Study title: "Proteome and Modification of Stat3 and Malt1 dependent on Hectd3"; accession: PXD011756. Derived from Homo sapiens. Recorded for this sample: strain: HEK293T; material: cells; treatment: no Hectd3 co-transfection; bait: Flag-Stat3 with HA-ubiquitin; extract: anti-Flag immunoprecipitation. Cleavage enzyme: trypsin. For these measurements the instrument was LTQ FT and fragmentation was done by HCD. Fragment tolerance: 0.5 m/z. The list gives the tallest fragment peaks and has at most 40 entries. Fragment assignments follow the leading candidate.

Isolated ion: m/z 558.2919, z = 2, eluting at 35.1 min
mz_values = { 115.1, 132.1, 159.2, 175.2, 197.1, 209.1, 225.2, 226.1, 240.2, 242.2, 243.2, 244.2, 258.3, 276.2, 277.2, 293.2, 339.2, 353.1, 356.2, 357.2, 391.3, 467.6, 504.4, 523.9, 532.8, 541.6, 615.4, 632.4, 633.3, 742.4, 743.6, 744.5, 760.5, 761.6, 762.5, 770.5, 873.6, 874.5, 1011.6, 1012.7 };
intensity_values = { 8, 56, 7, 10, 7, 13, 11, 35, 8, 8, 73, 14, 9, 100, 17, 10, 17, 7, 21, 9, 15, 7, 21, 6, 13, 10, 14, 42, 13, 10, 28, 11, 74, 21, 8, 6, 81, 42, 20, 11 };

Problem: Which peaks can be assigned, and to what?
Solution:
175.2 y1
632.4 y6
760.5 y7
874.5 y8
242.2 b2
356.2 b3
615.4 y6-NH3
742.4 y7-H2O
225.2 b2-NH3
339.2 b3-NH3
633.3 y6 M+1
761.6 y7 M+1

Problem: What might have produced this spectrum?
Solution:
1) QLNQGEGTIR	secure, 99%

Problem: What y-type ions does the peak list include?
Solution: y1, y6, y7 and y8.